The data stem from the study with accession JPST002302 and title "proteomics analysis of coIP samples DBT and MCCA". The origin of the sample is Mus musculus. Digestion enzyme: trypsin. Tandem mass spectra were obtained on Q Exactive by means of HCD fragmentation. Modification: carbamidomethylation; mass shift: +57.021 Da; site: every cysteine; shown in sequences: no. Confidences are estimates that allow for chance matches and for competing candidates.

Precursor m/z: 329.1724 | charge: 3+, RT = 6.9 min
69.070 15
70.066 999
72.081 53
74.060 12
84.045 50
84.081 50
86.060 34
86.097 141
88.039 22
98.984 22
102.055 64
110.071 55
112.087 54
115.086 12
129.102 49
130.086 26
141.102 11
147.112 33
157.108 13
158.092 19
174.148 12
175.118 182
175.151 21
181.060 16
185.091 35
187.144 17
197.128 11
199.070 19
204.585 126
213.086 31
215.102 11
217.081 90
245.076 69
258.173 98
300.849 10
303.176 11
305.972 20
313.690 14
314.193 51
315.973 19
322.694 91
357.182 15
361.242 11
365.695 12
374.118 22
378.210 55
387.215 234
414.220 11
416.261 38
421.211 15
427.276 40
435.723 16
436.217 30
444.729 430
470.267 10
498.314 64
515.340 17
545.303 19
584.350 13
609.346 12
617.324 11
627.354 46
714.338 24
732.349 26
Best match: PDEEALRR
Match confidence: almost certain
Other contenders: -
Elemental formula: C40H68N14O15
Matched intensity: 77%
Bond coverage: 5 of 7
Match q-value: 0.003
Source protein: LIM domain-binding protein 3 (Ldb3, Q9JKS4)
Observed mass: 984.495 Da
Peptide ends: one end was not made by the enzyme
What each peak is:
| m/z | ion |
|---|---|
| 70.066 | immonium P |
| 444.729 | y(7)^2 |
| 387.215 | y(6)^2 |
| 175.118 | y(1) |
| 86.097 | immonium L/I |
| 258.173 | y(4)^2 |
| 322.694 | y(5)^2 |
| 217.081 | internal DE-CO |
| 245.076 | internal DE |
| 498.314 | y(4)-NH3 |
| 102.055 | immonium E |
| 378.210 | y(6)-H2O^2 |
| 112.087 | immonium R-NH3 |
| 314.193 | y(2)-NH3 |
| 84.045 | immonium E-H2O |
| 627.354 | y(5)-NH3 |
| 427.276 | y(3)-NH3 |
| 185.091 | a(2) |
| 213.086 | b(2) |
| 436.217 | y(7)-NH3^2 |
| 374.118 | internal DEE |
| 88.039 | immonium D |
| 158.092 | y(1)-NH3 |
| 515.340 | y(4) |
| 435.723 | y(7)-H2O^2 |
| 313.690 | y(5)-H2O^2 |
| 157.108 | y(1)-H2O |
| 470.267 | internal EALR |